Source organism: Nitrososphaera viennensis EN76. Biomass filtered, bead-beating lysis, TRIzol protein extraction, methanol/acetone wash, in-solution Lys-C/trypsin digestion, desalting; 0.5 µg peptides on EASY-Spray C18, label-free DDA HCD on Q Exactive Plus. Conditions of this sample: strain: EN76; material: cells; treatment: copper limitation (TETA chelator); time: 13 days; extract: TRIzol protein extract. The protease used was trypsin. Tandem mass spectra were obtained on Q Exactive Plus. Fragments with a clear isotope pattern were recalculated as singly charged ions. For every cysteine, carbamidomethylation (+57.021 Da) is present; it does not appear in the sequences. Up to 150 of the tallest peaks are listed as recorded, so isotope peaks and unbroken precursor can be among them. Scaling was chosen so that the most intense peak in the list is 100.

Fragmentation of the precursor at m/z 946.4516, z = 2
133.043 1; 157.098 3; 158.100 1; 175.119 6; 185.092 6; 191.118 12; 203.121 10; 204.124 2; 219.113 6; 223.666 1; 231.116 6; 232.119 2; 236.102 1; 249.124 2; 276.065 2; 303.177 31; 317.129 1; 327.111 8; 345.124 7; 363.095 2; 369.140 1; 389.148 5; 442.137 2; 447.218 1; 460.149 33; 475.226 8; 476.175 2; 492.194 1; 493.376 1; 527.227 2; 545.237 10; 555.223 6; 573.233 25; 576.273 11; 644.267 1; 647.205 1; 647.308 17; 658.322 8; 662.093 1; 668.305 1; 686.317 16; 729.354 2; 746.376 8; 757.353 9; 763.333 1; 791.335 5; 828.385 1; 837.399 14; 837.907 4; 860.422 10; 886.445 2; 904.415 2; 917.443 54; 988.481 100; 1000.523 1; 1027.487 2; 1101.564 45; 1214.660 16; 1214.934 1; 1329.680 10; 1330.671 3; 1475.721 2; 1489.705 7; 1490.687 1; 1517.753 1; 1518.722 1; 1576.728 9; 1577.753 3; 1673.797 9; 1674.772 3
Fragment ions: 133.04 is Imm-C(cam), 157.10 is int. PS-CO, 175.12 is y1, 185.09 is int. PS, 191.12 is a2, 219.11 is b2, 276.07 is int. CD, 303.18 is y3, 327.11 is int. PSC-H2O, 345.12 is int. PSC, 363.10 is int. SCD, 389.15 is int. CDL, 460.15 is int. PSCD, 475.23 is y5, 492.19 is int. FPSC, 573.23 is int. PSCDL, 576.27 is y6, 647.31 is y7, 686.32 is int. PSCDLI, 729.35 is y8-NH3, 746.38 is y8, 791.34 is b7, 837.40 is y17++, 837.91 is y17++ isotope, 860.42 is y9, 904.42 is b8, 917.44 is y10, 988.48 is y11, 1101.56 is y12, 1329.68 is y14, 1489.71 is y15, 1576.73 is y16, 1673.80 is y17
First choice: AFPSCDLIAGNVATGDGAR (prob. 99%)
Mods: only the fixed ones
Molecular formula: C79H126N24O28S
Calculated monoisotopic mass: 1890.8894 Da
Precursor mass error: -0.4 ppm
Explained intensity: 81%
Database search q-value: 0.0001
Protein: Inosine-5'-monophosphate dehydrogenase (guaB, A0A060HU17)
Residues: 263-281
Organism: Nitrososphaera viennensis
Stretches of unproven order: A1-F2, D6-L7, G15-D16, G17-A18